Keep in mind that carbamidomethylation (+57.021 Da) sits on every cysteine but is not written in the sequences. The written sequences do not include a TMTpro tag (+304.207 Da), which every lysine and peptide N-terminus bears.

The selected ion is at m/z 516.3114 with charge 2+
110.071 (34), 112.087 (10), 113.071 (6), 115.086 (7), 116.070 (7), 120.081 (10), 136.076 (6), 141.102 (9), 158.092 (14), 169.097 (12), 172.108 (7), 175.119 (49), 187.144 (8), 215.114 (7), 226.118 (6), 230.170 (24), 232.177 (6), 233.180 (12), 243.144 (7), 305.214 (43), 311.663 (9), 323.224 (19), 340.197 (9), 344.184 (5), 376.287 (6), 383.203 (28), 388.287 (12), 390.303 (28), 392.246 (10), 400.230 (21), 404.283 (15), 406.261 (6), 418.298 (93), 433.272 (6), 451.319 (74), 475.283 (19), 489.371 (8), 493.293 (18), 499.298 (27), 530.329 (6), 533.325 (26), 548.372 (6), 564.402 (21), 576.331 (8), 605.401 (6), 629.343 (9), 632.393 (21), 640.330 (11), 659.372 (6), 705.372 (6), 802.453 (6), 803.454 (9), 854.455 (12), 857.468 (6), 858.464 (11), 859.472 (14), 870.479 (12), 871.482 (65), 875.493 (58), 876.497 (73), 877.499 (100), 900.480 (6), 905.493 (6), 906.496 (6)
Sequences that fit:
- VEVPAGR (0.85)
- something else (0.15)
Calculated monoisotopic mass: 1030.6096 Da
Precursor mass error: -1.3 ppm
Explained intensity: 22%
Neutral mass: 1030.608 Da
Residues whose order the peaks leave open: P4-G6
Matched peaks: 112.087 [imm(R-NH3)], 158.092 [y1-NH3], 175.119 [y1], 215.114 [y2-NH3], 305.214 [tag ion], 376.287 [a1], 383.203 [y4-NH3], 400.230 [y4], 404.283 [b1], 499.298 [y5], 533.325 [b2], 632.393 [b3]

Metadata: Sample species: Homo sapiens. The protease here was trypsin. Instrument and fragmentation method: Orbitrap Exploris 480, HCD.